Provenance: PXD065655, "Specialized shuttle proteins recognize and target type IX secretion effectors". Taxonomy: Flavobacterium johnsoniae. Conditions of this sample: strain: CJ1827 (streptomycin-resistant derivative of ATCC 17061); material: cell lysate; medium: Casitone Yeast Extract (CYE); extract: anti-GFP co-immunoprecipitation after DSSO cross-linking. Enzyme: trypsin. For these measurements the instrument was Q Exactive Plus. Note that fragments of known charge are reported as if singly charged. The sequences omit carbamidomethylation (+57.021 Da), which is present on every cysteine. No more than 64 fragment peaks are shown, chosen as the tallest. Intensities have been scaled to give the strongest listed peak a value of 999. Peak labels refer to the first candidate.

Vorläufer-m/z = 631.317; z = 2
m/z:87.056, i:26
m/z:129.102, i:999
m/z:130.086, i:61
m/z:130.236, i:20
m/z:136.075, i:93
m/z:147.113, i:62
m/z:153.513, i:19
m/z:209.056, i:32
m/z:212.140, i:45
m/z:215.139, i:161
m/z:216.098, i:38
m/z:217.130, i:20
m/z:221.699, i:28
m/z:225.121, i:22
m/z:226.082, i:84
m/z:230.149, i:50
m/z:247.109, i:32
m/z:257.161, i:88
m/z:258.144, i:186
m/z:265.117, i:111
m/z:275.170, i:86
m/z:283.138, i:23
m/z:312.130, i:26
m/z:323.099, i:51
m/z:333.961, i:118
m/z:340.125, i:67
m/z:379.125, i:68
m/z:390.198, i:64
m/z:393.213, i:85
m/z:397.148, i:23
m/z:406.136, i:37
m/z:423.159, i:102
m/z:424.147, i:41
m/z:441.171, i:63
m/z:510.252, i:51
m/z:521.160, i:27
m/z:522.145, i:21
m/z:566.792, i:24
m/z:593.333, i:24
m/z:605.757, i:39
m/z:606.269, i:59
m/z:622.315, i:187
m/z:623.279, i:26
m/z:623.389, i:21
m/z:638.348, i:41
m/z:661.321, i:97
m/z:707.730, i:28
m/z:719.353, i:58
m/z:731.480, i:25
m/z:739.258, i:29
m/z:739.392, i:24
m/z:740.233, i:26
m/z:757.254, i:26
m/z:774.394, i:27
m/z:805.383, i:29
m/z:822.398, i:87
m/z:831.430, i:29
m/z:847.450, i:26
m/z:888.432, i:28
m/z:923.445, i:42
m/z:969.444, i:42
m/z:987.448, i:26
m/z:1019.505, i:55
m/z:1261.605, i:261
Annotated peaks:
| m/z | ion |
|---|---|
| 147.113 | y1 |
| 275.170 | y2 |
| 390.198 | y3 |
| 606.269 | y5 |
| 719.353 | y6 |
| 847.450 | y7 |
| 1019.505 | y9 |
| 510.252 | y9^2 |
| 566.792 | y10^2 |
| 987.448 | b9 |
| 129.102 | y1-18 |
| 130.086 | y1-17 |
| 257.161 | y2-18 |
| 258.144 | y2-17 |
| 225.121 | b2-18 |
| 638.348 | b6-18 |
| 739.392 | b7-18 |
| 969.444 | b9-18 |
| 215.139 | a2 |
| 622.315 | precursor-18^2 |
Proposed peptides:
- ELGDKLTDDQK | 0.99
Formula: C52H88N14O22 | Calculated monoisotopic mass: 1260.6198 Da | Intensity explained: 51% | From protein: Chaperone protein DnaK (dnaK, A5FGL1) | Location: 546-556 | Measured neutral mass: 1260.619 Da | Order not shown by the fragments: G3-D4, T7-D8